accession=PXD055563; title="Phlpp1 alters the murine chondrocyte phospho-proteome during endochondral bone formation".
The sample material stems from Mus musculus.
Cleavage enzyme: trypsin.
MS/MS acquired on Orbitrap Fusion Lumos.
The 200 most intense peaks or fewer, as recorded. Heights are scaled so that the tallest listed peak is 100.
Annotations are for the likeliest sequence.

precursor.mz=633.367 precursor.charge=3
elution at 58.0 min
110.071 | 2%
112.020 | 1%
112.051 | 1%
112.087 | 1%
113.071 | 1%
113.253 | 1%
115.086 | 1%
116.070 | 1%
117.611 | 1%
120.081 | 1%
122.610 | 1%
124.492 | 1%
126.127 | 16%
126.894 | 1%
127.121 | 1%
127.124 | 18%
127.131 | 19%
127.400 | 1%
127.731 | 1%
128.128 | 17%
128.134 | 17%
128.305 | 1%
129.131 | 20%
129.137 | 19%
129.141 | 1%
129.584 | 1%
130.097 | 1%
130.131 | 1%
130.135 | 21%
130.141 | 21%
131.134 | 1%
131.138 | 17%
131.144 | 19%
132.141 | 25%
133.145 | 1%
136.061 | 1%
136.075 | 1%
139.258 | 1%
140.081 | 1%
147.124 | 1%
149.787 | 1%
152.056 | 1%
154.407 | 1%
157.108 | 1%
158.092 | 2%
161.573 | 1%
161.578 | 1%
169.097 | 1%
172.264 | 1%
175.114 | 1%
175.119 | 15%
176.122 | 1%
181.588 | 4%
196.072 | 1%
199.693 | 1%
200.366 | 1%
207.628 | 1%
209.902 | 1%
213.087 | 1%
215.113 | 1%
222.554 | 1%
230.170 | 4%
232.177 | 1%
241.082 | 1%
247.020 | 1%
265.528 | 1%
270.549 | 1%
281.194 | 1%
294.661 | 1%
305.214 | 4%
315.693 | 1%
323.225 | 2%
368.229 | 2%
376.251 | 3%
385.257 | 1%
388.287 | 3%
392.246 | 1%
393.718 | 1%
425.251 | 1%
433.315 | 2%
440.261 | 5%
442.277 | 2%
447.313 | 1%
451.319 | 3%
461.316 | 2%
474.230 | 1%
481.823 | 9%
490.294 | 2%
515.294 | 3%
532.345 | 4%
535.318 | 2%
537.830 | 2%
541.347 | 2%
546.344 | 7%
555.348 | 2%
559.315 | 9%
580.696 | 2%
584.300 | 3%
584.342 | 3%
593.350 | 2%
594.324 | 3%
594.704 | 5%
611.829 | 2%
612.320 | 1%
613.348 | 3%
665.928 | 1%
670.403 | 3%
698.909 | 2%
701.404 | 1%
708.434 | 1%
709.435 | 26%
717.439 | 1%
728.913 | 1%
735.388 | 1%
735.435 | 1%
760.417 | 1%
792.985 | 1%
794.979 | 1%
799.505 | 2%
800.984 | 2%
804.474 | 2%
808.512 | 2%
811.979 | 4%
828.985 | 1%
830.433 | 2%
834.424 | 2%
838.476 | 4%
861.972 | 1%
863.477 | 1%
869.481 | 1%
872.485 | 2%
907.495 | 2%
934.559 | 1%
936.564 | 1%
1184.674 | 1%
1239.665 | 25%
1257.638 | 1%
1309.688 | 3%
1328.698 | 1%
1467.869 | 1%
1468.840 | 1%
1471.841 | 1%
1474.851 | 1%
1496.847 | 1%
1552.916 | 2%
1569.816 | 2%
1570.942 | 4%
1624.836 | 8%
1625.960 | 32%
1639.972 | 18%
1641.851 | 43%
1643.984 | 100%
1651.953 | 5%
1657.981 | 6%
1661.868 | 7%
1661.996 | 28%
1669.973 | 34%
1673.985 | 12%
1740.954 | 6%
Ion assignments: 112.087 (imm R-NH3), 126.127 (reporter), 127.121 (reporter), 127.124 (reporter), 127.131 (reporter), 128.128 (reporter), 128.134 (reporter), 129.131 (reporter), 129.137 (reporter), 129.141 (reporter), 130.131 (reporter), 130.135 (reporter), 130.141 (reporter), 131.134 (reporter), 131.138 (reporter), 131.144 (reporter), 132.141 (reporter), 133.145 (reporter), 157.108 (y1-H2O), 158.092 (y1-NH3), 175.119 (y1), 176.122 (y1 isotope), 305.214 (cleaved tag), 368.229 (y3-NH3), 385.257 (y3), 425.251 (y4-NH3), 442.277 (y4), 447.313 (b2++), 461.316 (b1), 481.823 (b3-H3PO4++), 541.347 (y5), 546.344 (b4-H3PO4++), 670.403 (y10-H3PO4++), 708.434 (b8-H3PO4++), 709.435 (y7), 728.913 (b7++), 838.476 (y8), 907.495 (y9-H3PO4)
Top hit: [+304.2071]-RK[+304.2071]S[+79.9663]EPAVGPLR
How sure: 0.90
Modified residues: a TMTpro tag on the N-terminus, a TMTpro tag on K2 and phosphorylation on S3
Share of listed intensity explained: 40%
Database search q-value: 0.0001
Observed mass: 1897.079 Da